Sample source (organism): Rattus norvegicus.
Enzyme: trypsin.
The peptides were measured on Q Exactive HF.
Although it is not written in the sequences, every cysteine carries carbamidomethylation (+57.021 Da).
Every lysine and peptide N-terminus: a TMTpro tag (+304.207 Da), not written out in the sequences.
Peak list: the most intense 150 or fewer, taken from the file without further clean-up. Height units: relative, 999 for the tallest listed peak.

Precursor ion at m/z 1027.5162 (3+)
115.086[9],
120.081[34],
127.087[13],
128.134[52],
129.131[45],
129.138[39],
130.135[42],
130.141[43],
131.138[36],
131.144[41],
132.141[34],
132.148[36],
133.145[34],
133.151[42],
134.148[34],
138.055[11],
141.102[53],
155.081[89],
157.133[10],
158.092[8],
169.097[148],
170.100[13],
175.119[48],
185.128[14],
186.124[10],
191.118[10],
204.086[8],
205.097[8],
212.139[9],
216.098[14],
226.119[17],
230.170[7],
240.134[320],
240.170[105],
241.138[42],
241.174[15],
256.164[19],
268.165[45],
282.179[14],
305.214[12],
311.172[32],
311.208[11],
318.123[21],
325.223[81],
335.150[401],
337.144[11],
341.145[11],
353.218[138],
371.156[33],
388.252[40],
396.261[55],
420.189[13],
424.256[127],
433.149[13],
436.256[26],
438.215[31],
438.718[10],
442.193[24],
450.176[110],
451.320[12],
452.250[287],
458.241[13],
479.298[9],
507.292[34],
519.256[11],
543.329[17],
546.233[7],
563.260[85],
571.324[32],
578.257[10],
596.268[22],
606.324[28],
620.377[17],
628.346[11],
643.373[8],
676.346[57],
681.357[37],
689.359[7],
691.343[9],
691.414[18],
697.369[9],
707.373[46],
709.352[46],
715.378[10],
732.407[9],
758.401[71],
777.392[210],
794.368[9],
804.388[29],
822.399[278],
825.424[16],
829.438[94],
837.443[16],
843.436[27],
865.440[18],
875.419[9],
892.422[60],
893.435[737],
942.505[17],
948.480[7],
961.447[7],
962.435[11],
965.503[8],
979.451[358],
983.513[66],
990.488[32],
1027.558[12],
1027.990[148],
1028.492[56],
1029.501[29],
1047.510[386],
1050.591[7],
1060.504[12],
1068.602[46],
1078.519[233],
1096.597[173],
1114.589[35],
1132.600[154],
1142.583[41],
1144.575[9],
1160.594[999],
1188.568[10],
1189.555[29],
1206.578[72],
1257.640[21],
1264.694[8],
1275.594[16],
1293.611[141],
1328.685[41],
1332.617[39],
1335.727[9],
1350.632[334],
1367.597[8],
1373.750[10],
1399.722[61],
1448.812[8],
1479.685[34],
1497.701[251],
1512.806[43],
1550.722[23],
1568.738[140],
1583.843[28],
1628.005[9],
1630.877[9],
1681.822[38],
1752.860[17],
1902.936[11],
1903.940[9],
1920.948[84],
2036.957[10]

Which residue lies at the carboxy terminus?
R, arginine.

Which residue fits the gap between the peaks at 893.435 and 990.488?
Gap: 97.053 | Match: proline (P) | Residue mass: 97.053

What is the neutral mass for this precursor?
3079.527 Da, the result of (m/z minus 1.00728) times 3.

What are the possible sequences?
1) M(ox)PGTDAPGIPAALAFGSQVSDTLLDCR, 98%

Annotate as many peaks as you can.
  175.119 y1
  335.150 y2
  450.176 y3
  563.260 y4
  676.346 y5
  777.392 y6
  892.422 y7
  979.451 y8
  1078.519 y9
  1206.578 y10
  1293.611 y11
  1350.632 y12
  1497.701 y13
  1568.738 y14
  1681.822 y15
  1752.860 y16
  1920.948 y18
  452.250 b1
  606.324 b3
  707.373 b4
  822.399 b5
  893.435 b6
  990.488 b7
  1047.510 b8
  1160.594 b9
  1257.640 b10
  1328.685 b11
  1399.722 b12
  1512.806 b13
  1583.843 b14
  158.092 y1-NH3
  318.123 y2-NH3
  433.149 y3-NH3
  546.233 y4-NH3
  961.447 y8-H2O
  1060.504 y9-H2O
  1188.568 y10-H2O
  1189.555 y10-NH3
  1275.594 y11-H2O
  1332.617 y12-H2O
  1479.685 y13-H2O
  1550.722 y14-H2O
  1902.936 y18-H2O
  643.373 b4-CH4SO
  689.359 b4-H2O
  758.401 b5-CH4SO
  804.388 b5-H2O
  829.438 b6-CH4SO
  875.419 b6-H2O
  983.513 b8-CH4SO
  1096.597 b9-CH4SO
  1142.583 b9-H2O
  1264.694 b11-CH4SO
  1335.727 b12-CH4SO
  1448.812 b13-CH4SO
  424.256 a1
  865.440 a6
  1132.600 a9
  127.087 internal PG-CO
  141.102 internal AP-CO
  155.081 internal PG
  157.133 internal AL-CO
  169.097 internal AP
  185.128 internal AL
  205.097 internal FG
  216.098 internal SQ
  226.119 internal APG
  240.134 internal PAA
  256.164 internal AAL
  268.165 internal PGI
  282.179 internal IPA
  341.145 internal DAPG
  353.218 internal IPAA
  371.156 internal PGTD
  420.189 internal FGSQ
  436.256 internal PGIPA
  442.193 internal PGTDA
  507.292 internal PGIPAA
  571.324 internal PAALAF
  120.081 imm F
  305.214 intact tag
  128.134 tag reporter
  129.131 tag reporter
  129.138 tag reporter
  130.135 tag reporter
  130.141 tag reporter
  131.138 tag reporter
  131.144 tag reporter
  132.141 tag reporter
  132.148 tag reporter
  133.145 tag reporter
  133.151 tag reporter
  134.148 tag reporter
  170.100 internal AP isotope
  241.138 internal PAA isotope
  1903.940 y18-H2O isotope

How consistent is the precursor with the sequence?
From the calculated m/z, 1027.5166, an error of -0.4 ppm follows.

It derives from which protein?
Dynactin subunit 1 (Dctn1, P28023), residues 804 to 830; number of other genes with the same peptide: 1.